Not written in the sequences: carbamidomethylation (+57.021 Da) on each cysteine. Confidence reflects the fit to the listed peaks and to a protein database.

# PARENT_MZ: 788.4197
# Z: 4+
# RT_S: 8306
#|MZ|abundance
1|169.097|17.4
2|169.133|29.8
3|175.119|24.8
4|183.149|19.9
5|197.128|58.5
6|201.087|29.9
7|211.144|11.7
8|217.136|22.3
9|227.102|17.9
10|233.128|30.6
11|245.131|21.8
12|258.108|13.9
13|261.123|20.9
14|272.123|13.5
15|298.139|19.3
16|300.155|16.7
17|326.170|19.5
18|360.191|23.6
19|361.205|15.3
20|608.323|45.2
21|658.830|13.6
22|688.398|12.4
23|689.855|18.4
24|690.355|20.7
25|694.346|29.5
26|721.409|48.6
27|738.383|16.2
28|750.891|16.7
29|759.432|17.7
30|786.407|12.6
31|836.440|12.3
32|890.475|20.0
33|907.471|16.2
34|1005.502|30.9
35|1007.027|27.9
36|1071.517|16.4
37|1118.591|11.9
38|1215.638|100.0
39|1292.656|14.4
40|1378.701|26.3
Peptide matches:
#1 ADLLAALEQGGVPGGPINSVAEALADPQIAHR - low, 55%
Observed mass: 3149.650 Da
Annotated peaks: y1 175.119, b3 300.155, y6++ 361.205, y6 721.409, y7 836.440, y8 907.471, y20++ 1007.027

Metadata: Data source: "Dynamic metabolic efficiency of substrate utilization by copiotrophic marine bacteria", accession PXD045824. The study's record names Alteromonas macleodii and Ruegeria pomeroyi DSS-3. Sample conditions: strain: DSS-3; material: cells; medium: glucose + acetate. The enzyme used for digestion was trypsin. The spectra were recorded on Orbitrap Fusion.